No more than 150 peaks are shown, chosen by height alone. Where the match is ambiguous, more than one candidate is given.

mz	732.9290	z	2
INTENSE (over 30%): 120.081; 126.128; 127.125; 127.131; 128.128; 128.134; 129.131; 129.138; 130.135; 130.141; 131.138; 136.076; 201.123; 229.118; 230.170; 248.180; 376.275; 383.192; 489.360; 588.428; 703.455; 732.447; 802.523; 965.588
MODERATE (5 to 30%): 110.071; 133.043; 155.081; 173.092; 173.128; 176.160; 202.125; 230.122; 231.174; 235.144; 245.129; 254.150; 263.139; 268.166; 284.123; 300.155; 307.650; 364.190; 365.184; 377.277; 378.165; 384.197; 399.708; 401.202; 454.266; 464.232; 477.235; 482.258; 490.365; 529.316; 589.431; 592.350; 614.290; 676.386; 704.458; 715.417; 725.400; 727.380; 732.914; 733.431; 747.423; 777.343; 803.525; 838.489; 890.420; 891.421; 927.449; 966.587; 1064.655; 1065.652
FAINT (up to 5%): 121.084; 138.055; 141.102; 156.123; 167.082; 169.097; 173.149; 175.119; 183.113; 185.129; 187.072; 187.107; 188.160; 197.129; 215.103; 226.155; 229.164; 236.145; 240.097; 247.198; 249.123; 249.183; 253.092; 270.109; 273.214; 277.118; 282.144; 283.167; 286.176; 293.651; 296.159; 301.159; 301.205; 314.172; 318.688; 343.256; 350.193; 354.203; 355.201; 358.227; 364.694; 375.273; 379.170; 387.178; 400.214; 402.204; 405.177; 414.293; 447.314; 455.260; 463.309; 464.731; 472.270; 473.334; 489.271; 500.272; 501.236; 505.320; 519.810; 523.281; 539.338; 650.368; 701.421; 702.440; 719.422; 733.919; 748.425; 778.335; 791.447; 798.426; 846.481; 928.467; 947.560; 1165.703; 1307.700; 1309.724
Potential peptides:
1. DLATVYVDVLK[TMT6plex]: 99%
Modified residues: a TMT 6/10/11-plex tag on K11
Chemical formula: C65[13C]4H114N13[15N]O20
Theoretical neutral mass: 1463.8438 Da
Error: -0.3 ppm
Intensity explained: 73%
Bond coverage: 9 of 10
Organism: Homo sapiens
Measured neutral mass: 1463.843 Da
Stretches of unproven order: D1-L2
Assignments:
126.128 reporter
127.125 reporter
127.131 reporter
128.128 reporter
128.134 reporter
129.131 reporter
129.138 reporter
130.135 reporter
130.141 reporter
131.138 reporter
136.076 immonium Y
155.081 int. AT-H2O
173.092 int. AT
185.129 int. LA
187.107 int. VD-CO
201.123 a2
202.125 a2 13C
215.103 int. VD
229.118 b2
230.122 b2 13C
230.170 whole tag
231.174 whole tag 13C
235.144 int. VY-CO
236.145 int. VY-CO 13C
263.139 int. VY
268.166 int. LAT-H2O
282.144 b3-H2O
286.176 int. LAT
300.155 b3
301.159 b3 13C
314.172 int. VDV
376.275 y1
377.277 y1 13C
378.165 int. YVD
379.170 int. YVD 13C
383.192 b4-H2O
384.197 b4-H2O 13C
401.202 b4
402.204 b4 13C
477.235 int. VYVD
482.258 b5-H2O
489.360 y2
490.365 y2 13C
500.272 b5
588.428 y3
589.431 y3 13C
703.455 y4
704.458 y4 13C
802.523 y5
803.525 y5 13C
965.588 y6
966.587 y6 13C
1064.655 y7
1065.652 y7 13C
1165.703 y8

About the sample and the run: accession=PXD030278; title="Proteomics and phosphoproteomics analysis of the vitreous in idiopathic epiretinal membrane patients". The sample analysed here came from Homo sapiens. Sample conditions: material: vitreous humor. For digestion, trypsin was used. The fragmentation method was HCD, and the measurements were made on Orbitrap Exploris 480.